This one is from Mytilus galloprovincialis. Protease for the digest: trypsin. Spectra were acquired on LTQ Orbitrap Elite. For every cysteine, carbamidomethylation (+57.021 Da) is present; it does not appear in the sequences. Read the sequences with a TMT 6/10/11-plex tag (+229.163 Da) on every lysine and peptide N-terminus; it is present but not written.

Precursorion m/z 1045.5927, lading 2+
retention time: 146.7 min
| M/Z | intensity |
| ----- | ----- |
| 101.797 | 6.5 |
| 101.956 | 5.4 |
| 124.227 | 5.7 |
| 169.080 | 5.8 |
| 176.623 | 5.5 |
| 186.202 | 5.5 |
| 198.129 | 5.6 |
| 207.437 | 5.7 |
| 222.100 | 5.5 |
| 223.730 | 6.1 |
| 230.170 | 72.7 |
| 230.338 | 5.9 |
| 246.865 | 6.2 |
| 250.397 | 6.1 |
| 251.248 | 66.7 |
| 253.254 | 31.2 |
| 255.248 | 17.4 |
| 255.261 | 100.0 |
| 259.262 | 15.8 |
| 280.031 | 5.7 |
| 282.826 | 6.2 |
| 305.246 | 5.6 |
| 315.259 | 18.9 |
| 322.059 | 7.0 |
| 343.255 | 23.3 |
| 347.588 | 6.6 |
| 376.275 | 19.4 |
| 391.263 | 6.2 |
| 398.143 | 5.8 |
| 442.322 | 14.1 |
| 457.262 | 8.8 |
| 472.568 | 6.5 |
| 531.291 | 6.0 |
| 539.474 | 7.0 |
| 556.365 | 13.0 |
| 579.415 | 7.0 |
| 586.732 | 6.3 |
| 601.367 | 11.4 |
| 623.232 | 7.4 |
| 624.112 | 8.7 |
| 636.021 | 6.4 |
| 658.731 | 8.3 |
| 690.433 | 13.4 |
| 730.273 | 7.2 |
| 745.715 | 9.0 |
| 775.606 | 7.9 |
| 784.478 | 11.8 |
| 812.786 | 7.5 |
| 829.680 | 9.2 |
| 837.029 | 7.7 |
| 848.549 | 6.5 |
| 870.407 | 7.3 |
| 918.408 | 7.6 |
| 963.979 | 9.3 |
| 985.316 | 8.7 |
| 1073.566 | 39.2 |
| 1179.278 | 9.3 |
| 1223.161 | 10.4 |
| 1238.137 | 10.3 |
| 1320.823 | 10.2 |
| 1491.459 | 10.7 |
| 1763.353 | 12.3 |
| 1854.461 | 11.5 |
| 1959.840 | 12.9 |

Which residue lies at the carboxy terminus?
Lysine (K)

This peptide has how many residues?
Number of residues: 15.

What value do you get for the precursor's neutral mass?
Neutral mass = 2 × (m/z − 1.00728) = 2089.171 Da.

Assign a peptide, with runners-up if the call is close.
IVNIDSSDIVDSNLK
How sure: 0.99

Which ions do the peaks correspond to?
ion	m/z
intact tag	230.170
a1	315.259
b1	343.255
y1	376.275
b2	442.322
b3	556.365
y4	690.433
b5	784.478
b8	1073.566

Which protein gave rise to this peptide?
Calponin-homology (CH) domain-containing protein (MGAL_10B092334A, A0A8B6CFZ5), residues 110 to 124; the same sequence is also encoded elsewhere (other genes: 1).

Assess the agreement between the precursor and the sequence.
Taking 1045.5909 as the calculated m/z, the error equals +1.7 ppm.

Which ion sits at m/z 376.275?
The peak at m/z 376.275 comes from y1, that is, the last residue (K), charge 1+.